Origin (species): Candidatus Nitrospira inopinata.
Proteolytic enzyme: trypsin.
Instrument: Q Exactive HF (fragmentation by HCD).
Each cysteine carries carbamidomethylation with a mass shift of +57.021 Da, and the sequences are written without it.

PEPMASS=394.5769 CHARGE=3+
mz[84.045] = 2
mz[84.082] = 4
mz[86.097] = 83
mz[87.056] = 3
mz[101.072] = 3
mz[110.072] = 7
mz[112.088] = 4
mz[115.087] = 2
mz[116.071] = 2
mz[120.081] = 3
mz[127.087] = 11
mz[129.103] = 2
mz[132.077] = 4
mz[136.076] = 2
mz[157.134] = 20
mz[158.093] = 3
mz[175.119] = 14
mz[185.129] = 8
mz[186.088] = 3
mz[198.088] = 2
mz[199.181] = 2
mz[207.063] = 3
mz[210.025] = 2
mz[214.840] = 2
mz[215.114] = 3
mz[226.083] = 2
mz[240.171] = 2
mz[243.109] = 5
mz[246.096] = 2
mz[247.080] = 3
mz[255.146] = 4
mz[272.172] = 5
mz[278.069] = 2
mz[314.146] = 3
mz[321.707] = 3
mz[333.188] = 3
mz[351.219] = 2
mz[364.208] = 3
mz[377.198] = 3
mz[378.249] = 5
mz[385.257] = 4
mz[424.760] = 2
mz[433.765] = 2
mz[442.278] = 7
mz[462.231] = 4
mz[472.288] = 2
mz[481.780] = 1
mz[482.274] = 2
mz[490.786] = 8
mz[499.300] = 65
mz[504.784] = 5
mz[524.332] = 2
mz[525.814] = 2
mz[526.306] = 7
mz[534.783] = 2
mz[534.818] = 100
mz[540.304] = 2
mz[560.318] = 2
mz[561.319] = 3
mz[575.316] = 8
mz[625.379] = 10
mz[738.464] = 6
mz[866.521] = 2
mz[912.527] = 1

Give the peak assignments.
175.119 [y1]; 272.172 [y2]; 385.257 [y3]; 321.707 [y5^2]; 378.249 [y6^2]; 442.278 [y7^2]; 499.300 [y8^2]; 534.818 [y9^2]; 185.129 [b2]; 158.093 [y1-17]; 255.146 [y2-17]; 524.332 [y4-17]; 625.379 [y5-17]; 738.464 [y6-17]; 866.521 [y7-17]; 433.765 [y7-17^2]; 490.786 [y8-17^2]; 525.814 [y9-18^2]; 526.306 [y9-17^2]; 157.134 [a2]; 186.088 [int AN]; 215.114 [int NQ-28]; 243.109 [int NQ]; 314.146 [int ANQ]; 84.045 [immonium Q-17]; 86.097 [immonium L/I]; 87.056 [immonium N]; 101.072 [immonium Q]; 112.088 [immonium R-17]

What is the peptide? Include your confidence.
1) LANQITRLPR (99%)